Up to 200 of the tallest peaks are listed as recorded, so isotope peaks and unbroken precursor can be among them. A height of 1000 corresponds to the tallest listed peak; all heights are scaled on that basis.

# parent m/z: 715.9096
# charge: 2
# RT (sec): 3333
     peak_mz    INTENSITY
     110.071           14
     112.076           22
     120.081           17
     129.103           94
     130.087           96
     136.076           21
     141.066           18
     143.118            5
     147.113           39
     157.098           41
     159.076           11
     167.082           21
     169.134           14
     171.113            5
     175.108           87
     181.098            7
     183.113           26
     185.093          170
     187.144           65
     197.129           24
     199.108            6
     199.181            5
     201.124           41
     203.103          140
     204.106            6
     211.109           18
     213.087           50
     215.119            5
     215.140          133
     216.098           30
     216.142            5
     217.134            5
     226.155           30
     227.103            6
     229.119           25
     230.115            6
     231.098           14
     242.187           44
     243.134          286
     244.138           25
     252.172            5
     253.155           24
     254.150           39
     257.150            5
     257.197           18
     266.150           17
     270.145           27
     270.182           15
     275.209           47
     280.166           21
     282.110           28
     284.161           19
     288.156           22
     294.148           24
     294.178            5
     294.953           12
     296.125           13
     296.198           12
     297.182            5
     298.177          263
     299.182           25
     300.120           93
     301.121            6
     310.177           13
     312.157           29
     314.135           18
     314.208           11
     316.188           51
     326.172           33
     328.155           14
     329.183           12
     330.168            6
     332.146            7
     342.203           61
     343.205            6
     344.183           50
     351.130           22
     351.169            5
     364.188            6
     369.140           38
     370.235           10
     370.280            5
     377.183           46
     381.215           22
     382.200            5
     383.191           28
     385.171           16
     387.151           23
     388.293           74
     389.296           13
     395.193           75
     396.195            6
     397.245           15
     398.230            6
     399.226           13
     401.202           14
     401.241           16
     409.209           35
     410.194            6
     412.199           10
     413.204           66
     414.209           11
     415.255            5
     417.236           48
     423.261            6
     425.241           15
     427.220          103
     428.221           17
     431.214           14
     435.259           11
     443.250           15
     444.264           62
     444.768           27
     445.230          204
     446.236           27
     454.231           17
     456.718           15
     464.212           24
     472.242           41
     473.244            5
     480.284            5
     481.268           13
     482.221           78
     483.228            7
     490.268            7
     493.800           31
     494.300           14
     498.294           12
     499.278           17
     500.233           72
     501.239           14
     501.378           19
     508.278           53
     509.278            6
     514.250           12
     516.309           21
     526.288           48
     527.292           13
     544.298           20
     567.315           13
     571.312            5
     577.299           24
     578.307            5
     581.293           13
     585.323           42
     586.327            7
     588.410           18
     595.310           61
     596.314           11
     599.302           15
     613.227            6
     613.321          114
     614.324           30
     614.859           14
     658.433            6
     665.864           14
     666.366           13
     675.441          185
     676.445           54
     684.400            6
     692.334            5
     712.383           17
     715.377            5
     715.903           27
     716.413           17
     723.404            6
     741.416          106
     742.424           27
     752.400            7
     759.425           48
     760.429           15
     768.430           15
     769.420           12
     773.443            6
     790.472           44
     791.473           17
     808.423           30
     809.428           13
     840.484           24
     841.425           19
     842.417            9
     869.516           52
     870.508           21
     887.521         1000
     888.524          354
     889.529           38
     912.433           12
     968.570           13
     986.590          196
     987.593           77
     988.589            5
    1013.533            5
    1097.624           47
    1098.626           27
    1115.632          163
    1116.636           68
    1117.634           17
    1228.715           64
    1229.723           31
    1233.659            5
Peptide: TTIEVPDSSILKK
Conf.: near certain
PTMs: none
Monoisotopic mass: 1429.8028 Da
Source protein: DENN domain-containing protein 10 (DENND10, Q8TCE6)
Location: 72-84
Organism: Homo sapiens
Neutral mass: 1429.805 Da
Order taken from the database: none
Fragment annotation:
887.521 y8
888.524 y8 isotope
243.134 int IE
298.177 b3-18
445.230 b4
986.590 y9
675.441 y6
185.093 b2-18
1115.632 y10
203.103 b2
215.140 int TI
613.321 int PDSSIL
427.220 b4-18
130.087 y1-17
129.103 y1-18
300.120 int PDS
175.108 a2
987.593 y9 isotope
388.293 y3
500.233 int PDSSI
1116.636 y10 isotope
187.144 int TI-28
1228.715 y11
444.264 y8^2+
342.203 int IEV
676.445 y6 isotope
869.516 y8-18
316.188 b3
344.183 int TIE
213.087 int PD
417.236 a4
526.288 b5-18
1097.624 y10-18
275.209 y2
790.472 y7
242.187 int LK
201.124 int SI
147.113 y1
889.529 y8 2nd isotope
326.172 int EVP
493.800 y9^2+
1229.723 y11 isotope
614.324 int PDSSIL isotope
312.157 int VPD
282.110 int PDS-18
444.768 y8^2+ isotope
270.145 int SSI-18
1098.626 y10-18 isotope
446.236 b4 isotope
183.113 int SI-18
229.119 int EV
299.182 b3-18 isotope
244.138 int IE isotope
197.129 int VP
387.151 int PDSS
288.156 int SSI
544.298 b5
501.378 y4
588.410 y5
257.197 y2-18
211.109 int EV-18
791.473 y7 isotope
428.221 b4-18 isotope
1117.634 y10 2nd isotope
401.241 int SSIL
443.250 int TIEV
169.134 int VP-28
501.239 int PDSSI isotope
494.300 y9^2+ isotope
614.859 y11^2+
527.292 b5-18 isotope
389.296 y3 isotope
968.570 y9-18
912.433 b9-18
296.198 int SIL-18
314.208 int SIL
435.259 y8-18^2+
204.106 b2 isotope
343.205 int IEV isotope
773.443 y7-17
301.121 int PDS isotope
370.280 y3-18
988.589 y9 2nd isotope
216.142 int TI isotope

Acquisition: Sample species: Homo sapiens. Fragmentation: HCD.